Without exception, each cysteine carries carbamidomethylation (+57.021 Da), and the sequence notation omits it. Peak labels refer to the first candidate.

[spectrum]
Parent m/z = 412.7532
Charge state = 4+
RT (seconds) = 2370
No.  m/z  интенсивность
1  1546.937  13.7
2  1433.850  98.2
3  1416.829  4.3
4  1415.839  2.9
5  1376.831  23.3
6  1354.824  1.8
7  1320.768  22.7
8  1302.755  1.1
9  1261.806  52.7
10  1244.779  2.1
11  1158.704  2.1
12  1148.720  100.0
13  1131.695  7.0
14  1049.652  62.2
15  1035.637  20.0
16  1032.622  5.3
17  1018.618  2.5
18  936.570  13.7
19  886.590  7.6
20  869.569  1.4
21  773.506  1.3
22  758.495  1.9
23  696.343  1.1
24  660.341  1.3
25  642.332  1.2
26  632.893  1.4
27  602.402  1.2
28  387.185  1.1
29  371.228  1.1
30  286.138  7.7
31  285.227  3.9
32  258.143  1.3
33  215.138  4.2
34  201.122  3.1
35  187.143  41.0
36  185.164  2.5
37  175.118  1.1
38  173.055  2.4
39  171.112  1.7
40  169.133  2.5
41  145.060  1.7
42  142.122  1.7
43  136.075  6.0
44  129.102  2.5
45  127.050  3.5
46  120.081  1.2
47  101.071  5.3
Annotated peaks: 136.075 [Y immonium], 145.060 [int(GD-28)], 171.112 [int(LG)], 173.055 [int(GD)], 187.143 [a2], 215.138 [b2], 286.138 [int(LGD)], 387.185 [b4], 758.495 [y6], 869.569 [y7-17], 886.590 [y7], 1032.622 [y8-17], 1049.652 [y8], 1131.695 [y9-17], 1148.720 [y9], 1244.779 [y10-17], 1261.806 [y10], 1376.831 [y11], 1415.839 [y12-18], 1416.829 [y12-17], 1433.850 [y12], 1546.937 [y13]
Peptide: TLGDIVYKRVSKRI
ID confidence: confident, 99%
Mods: none
Molecular formula: C74H130N22O20
Calculated monoisotopic mass: 1646.9832 Da
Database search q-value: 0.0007
Protein match: Fatty acid-binding protein, liver (Fabp1, P12710)
Organism: Mus musculus
Neutral mass: 1646.984 Da

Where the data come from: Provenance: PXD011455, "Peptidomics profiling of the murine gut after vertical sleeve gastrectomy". The sample under study is from Mus musculus. The study asks whether raised plasma GLP-1 and PYY after bariatric surgery come from changes in gut hormone production. Peptides were profiled in stomach, intestinal regions and pancreas of mice after vertical sleeve gastrectomy or sham surgery. The sample: extract: 80% acetonitrile supernatant, HLB solid phase extraction, reduced and alkylated peptides. Prep note: protease digestion skipped. Note that the instrument was Q Exactive.